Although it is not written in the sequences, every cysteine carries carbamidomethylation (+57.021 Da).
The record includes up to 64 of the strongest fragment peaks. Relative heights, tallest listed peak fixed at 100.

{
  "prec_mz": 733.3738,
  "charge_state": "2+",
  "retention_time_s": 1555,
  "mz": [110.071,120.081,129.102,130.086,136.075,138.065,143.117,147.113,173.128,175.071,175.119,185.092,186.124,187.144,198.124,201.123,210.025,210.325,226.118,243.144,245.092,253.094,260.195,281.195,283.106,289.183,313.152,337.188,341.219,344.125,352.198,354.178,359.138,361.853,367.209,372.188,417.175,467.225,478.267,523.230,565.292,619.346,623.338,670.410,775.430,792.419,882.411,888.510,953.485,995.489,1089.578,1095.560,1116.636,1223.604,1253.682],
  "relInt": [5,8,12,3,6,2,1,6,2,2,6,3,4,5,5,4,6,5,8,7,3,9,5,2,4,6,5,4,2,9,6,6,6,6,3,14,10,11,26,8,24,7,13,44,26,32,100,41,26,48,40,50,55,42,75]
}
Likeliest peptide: NKEVIGMEEFAAK
Confidence in the match: 0.99
Runners-up: none
Chemical formula: C64H104N16O21S; Calculated monoisotopic mass: 1464.7283 Da; Matched intensity: 33%; From protein: Uncharacterized protein (CHLRE_03g200250v5, A8IXQ5); Protein positions: 161-173; Taxon: Chlamydomonas reinhardtii; Observed mass: 1464.733 Da; Order taken from the database: N1-K2, G6-E8, E9-F10
Peak labels: 147.11 (y1), 289.18 (y3), 565.29 (y5), 882.41 (y8), 995.49 (y9), 1223.60 (y11), 243.14 (b2), 372.19 (b3), 129.10 (y1-H2O), 130.09 (y1-NH3), 201.12 (y2-NH3), 226.12 (b2-NH3), 354.18 (b3-H2O), 120.08 (imm. F)

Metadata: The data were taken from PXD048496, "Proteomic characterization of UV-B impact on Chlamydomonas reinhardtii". The sample was prepared from Chlamydomonas reinhardtii. Sample conditions: material: cells, membrane-enriched pellet; treatment: control (UV-B blocked); time: 16 h; medium: High Salt Medium. The sample was digested using trypsin. Instrument for these spectra: Q Exactive HF.